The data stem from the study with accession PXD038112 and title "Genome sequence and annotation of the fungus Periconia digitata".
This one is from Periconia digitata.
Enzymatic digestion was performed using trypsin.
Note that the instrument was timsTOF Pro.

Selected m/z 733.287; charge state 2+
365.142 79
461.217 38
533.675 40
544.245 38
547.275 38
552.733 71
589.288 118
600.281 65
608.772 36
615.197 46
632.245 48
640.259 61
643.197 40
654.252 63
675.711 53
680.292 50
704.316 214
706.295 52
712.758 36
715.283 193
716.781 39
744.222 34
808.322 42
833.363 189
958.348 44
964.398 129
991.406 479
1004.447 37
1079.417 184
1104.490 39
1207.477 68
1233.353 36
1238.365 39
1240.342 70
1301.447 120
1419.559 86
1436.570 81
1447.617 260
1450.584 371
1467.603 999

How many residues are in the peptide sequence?
Number of residues: 13.

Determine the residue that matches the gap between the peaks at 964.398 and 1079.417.
The distance between the peaks is 115.019, which fits the residue mass of aspartate (D), 115.027.

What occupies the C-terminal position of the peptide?
R, arginine.

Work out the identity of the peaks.
ion	m/z
y5	589.288
y6 +D	704.316
y7 +E	833.363
y8 +M	964.398
y9 +D	1079.417
y11(2+) +AE	640.259
b6-18	615.197
b9-18	958.348

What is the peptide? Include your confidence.
EGAEDMEDVEGER
Reliability: confident
Alternative assignments: none in contention

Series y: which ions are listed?
y5, y6, y7, y8, y9 and y11.